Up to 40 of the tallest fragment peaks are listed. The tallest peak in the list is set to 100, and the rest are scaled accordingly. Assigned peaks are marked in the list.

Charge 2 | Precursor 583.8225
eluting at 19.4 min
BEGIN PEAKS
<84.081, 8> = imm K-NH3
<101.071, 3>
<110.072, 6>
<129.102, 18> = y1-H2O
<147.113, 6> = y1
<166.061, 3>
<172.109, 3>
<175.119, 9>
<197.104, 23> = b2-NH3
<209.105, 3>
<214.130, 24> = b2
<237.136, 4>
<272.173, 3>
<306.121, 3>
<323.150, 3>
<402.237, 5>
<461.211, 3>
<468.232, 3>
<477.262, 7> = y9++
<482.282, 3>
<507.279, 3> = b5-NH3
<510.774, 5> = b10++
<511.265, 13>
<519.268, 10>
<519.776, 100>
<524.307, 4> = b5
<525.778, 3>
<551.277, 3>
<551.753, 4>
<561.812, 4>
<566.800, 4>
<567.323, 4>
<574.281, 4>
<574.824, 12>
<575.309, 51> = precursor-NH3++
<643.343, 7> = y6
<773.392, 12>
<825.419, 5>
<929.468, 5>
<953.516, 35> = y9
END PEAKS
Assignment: GRPGRPPSTNK - 0.90
PTMs: none
Calculated mass: 1165.6316 Da
Protein: Cohesin subunit SA-1 (STAG1, Q8WVM7)
Position in protein: 38-48
Protein's organism: Homo sapiens
Order not fixed by the main ion series: G1-R2, P3-R5, P6-N10

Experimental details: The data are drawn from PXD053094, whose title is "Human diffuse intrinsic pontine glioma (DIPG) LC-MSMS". The sample comes from Homo sapiens. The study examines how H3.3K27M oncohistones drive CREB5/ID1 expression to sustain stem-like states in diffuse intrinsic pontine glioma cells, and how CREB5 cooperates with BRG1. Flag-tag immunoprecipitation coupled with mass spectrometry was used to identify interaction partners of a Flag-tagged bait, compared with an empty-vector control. Recorded for this sample: material: anti-Flag immunoprecipitate from whole-cell lysate; extract: Flag affinity pull-down, SDS-PAGE gel bands. Proteolytic enzyme: trypsin. Fragmentation by HCD; spectra measured on Q Exactive HF.